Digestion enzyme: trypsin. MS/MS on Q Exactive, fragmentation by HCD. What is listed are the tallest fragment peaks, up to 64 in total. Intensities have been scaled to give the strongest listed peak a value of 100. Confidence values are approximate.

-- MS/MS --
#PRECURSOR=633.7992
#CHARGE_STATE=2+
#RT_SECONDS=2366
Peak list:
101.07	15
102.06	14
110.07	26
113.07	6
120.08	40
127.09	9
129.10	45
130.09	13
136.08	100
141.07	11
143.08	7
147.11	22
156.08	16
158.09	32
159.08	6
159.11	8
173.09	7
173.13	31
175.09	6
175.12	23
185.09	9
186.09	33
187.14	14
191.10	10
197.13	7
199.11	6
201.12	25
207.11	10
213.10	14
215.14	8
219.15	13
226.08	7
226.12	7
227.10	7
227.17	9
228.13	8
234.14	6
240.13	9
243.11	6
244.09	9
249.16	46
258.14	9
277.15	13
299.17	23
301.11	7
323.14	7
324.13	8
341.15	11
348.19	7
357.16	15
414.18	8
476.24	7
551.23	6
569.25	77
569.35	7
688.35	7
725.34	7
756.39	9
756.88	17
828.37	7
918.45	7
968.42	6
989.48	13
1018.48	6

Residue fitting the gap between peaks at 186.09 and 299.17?
The peaks are 113.08 apart, matching leucine or isoleucine (L/I) with residue mass 113.08.

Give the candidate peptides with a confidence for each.
NALNEGVPMQGH (99%)

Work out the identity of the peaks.
156.08 y1; 213.10 y2; 341.15 y3; 569.25 y5; 725.34 y7; 968.42 y9; 186.09 b2; 299.17 b3; 323.14 y3-H2O; 324.13 y3-NH3; 158.09 a2; 301.11 internal-NEG; 357.16 internal-PMQ; 414.18 internal-PMQG; 101.07 Q immonium; 102.06 E immonium; 110.07 H immonium

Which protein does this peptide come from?
Nuclear pore complex protein Nup205 (Nup205, Q8IQV9), residues 86 to 97.

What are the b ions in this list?
b2 and b3.

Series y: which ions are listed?
y1, y2, y3, y5, y7 and y9.

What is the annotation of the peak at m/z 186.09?
mz=186.09; ion=b2; description=the first 2 residues (NA), charge 1+